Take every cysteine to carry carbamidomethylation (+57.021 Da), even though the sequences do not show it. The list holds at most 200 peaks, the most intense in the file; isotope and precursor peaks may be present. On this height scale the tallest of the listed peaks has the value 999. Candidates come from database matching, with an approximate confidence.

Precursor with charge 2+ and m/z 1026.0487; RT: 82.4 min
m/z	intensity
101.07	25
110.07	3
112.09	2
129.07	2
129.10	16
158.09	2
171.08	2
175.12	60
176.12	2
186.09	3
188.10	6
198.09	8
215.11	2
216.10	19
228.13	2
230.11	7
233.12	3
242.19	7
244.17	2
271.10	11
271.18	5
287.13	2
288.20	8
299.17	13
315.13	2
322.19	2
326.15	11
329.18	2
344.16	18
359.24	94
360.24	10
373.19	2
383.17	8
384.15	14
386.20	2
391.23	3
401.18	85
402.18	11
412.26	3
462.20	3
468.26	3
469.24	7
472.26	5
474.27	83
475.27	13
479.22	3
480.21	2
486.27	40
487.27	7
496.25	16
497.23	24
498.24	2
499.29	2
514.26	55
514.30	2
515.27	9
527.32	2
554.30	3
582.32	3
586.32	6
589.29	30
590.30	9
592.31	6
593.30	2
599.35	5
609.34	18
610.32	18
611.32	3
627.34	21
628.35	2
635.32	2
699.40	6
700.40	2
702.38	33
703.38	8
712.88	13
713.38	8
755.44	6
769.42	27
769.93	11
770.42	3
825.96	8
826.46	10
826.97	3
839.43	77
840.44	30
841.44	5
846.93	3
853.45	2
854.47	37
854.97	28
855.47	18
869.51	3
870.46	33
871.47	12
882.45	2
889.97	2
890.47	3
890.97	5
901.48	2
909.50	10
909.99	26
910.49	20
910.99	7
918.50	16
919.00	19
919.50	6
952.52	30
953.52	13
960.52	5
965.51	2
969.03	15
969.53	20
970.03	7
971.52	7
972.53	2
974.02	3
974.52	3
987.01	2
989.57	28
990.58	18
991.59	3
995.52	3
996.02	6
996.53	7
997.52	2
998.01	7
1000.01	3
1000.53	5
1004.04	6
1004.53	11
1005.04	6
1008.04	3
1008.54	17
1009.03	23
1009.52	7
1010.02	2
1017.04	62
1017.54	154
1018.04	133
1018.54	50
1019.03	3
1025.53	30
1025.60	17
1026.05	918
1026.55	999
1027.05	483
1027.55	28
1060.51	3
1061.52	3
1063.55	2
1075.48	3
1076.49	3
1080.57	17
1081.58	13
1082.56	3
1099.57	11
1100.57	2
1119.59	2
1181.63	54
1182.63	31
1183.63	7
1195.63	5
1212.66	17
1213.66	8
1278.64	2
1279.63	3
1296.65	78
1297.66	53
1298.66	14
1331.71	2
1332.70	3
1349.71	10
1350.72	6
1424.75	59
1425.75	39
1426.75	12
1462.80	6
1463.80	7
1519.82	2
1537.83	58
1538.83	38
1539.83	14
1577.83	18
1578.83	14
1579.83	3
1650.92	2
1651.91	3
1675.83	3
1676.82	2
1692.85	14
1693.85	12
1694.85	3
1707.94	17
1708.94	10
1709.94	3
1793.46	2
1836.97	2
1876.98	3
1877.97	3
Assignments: immonium Q at 101.07 | immonium H at 110.07 | immonium R-NH3 at 112.09 | y1-NH3 at 158.09 | y1 at 175.12 | y1 isotope at 176.12 | internal QG at 186.09 | a2 at 188.10 | b2-H2O at 198.09 | b2 at 216.10 | internal TQ at 230.11 | internal LK at 242.19 | y2-NH3 at 271.18 | internal TQG at 287.13 | y2 at 288.20 | internal QGI at 299.17 | b3-H2O at 326.15 | b3 at 344.16 | y3 at 359.24 | y3 isotope at 360.24 | b4-H2O at 383.17 | b4-NH3 at 384.15 | b4 at 401.18 | b4 isotope at 402.18 | internal QGIL at 412.26 | y4 at 474.27 | y4 isotope at 475.27 | a5 at 486.27 | a5 isotope at 487.27 | b5-H2O at 496.25 | b5-NH3 at 497.23 | b5-NH3 isotope at 498.24 | b5 at 514.26 | b5 isotope at 515.27 | y5 at 589.29 | y5 isotope at 590.30 | a6 at 599.35 | b6-H2O at 609.34 | b6-NH3 at 610.32 | b6-NH3 isotope at 611.32 | b6 at 627.34 | b6 isotope at 628.35 | y6 at 702.38 | y6 isotope at 703.38 | y12 2+ at 712.88 | y12 2+ isotope at 713.38 | b7 at 755.44 | y13 2+ at 769.42 | y13 2+ isotope at 769.93 | y13 2+ 2nd isotope at 770.42 | y14 2+ at 825.96 | y14 2+ isotope at 826.46 | y14 2+ 2nd isotope at 826.97 | y7 at 839.43 | y7 isotope at 840.44 | y7 2nd isotope at 841.44 | b15 2+ at 846.93 | y15 2+ at 854.47 | y15 2+ isotope at 854.97 | y15 2+ 2nd isotope at 855.47 | b8 at 870.46 | b8 isotope at 871.47 | b16 2+ at 882.45 | y16-H2O 2+ at 909.50 | y16-NH3 2+ at 909.99 | y16-NH3 2+ isotope at 910.49 | y16-NH3 2+ 2nd isotope at 910.99 | y16 2+ at 918.50 | y16 2+ isotope at 919.00 | y16 2+ 2nd isotope at 919.50 | y8 at 952.52 | y8 isotope at 953.52 | y17-NH3 2+ at 960.52 | y17 2+ at 969.03 | y17 2+ isotope at 969.53 | y17 2+ 2nd isotope at 970.03 | b9 at 971.52 | b9 isotope at 972.53 | precursor-H2O 2+ at 1017.04 | precursor-NH3 2+ at 1017.54 | precursor-NH3 2+ isotope at 1018.04 | precursor-NH3 2+ 2nd isotope at 1018.54 | precursor-NH3 2+ 3rd isotope at 1019.03 | precursor 2+ at 1026.05 | precursor 2+ isotope at 1026.55 | precursor 2+ 2nd isotope at 1027.05 | precursor 2+ 3rd isotope at 1027.55 | y9-NH3 at 1063.55 | y9 at 1080.57 | y9 isotope at 1081.58 | b10 at 1099.57 | b10 isotope at 1100.57 | y10 at 1181.63 | y10 isotope at 1182.63 | y10 2nd isotope at 1183.63 | b11-NH3 at 1195.63 | b11 at 1212.66 | b11 isotope at 1213.66 | y11-H2O at 1278.64 | y11-NH3 at 1279.63 | y11 at 1296.65 | y11 isotope at 1297.66 | y11 2nd isotope at 1298.66 | b12-H2O at 1331.71 | b12-NH3 at 1332.70 | b12 at 1349.71 | b12 isotope at 1350.72 | y12 at 1424.75 | y12 isotope at 1425.75 | y12 2nd isotope at 1426.75 | b13 at 1462.80 | b13 isotope at 1463.80 | y13-H2O at 1519.82 | y13 at 1537.83 | y13 isotope at 1538.83 | y13 2nd isotope at 1539.83 | b14 at 1577.83 | b14 isotope at 1578.83 | b14 2nd isotope at 1579.83 | y14 at 1650.92 | y14 isotope at 1651.91 | b15-NH3 at 1675.83 | b15 at 1692.85 | b15 isotope at 1693.85 | b15 2nd isotope at 1694.85 | y15 at 1707.94 | y15 isotope at 1708.94 | y15 2nd isotope at 1709.94 | b17 at 1876.98 | b17 isotope at 1877.97
Possible identities:
1) NTQGILKDTQLHLDDAIR (50%)
2) NTQGILKDTQIHLDDALR (50%)
Precursor neutral mass: 2050.083 Da

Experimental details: Sample from Homo sapiens. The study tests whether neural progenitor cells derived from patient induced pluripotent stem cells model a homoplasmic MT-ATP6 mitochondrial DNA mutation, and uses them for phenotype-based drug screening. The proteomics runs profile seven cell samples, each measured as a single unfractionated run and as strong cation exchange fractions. Recorded for this sample: method: strong cation exchange fractionation; extract: strong cation exchange peptide fraction; fraction: SCX fraction X. For digestion, trypsin was used. The technique used to fragment the peptides was HCD.